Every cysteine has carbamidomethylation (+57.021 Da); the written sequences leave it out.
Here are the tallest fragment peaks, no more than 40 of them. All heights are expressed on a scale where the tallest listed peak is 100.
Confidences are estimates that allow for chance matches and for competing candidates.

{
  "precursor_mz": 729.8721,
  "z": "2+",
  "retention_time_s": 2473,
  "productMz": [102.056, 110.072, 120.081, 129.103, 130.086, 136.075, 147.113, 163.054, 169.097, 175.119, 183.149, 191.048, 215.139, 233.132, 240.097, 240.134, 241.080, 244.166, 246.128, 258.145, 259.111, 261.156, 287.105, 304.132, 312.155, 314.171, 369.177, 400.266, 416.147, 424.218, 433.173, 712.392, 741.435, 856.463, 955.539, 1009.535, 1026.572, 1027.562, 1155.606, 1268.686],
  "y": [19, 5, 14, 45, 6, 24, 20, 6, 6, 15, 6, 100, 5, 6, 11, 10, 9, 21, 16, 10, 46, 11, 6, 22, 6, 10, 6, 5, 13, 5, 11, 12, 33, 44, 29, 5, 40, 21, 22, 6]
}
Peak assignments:
147.113  y1 +K
244.166  y2 +P
400.266  y3 +R
741.435  y6 +NNL
856.463  y7 +D
955.539  y8 +V
1026.572  y9 +A
1155.606  y10 +E
1268.686  y11 +I
191.048  b1 +[Carbamyl]-M[Oxidation]
304.132  b2 +I
433.173  b3 +E
129.103  y1-H2O
130.086  y1-NH3
1009.535  y9-NH3
240.134  b2-CH4SO
369.177  b3-CH4SO
163.054  a1
314.171  internal IEA
102.056  Imm-E
Top candidate: [Carbamyl]-M[Oxidation]IEAVDNNLRPK (99%)
Molecular formula: C60H103N19O21S | Mass error: -0.0 ppm | Explained intensity: 65% | Bonds covered: 9 of 11 | From protein: Anoctamin-6 (ANO6, Q4KMQ2) | Residues: 897-908 | Species: Homo sapiens | Precursor neutral mass: 1457.730 Da | Order not fixed by the main ion series: N7-L9

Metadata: Source organism: Homo sapiens. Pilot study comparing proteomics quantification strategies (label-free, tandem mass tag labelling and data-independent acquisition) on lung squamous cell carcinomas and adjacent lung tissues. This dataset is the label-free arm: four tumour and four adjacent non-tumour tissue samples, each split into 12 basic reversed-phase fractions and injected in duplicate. Proteolysis was carried out with trypsin. Fragmentation by HCD.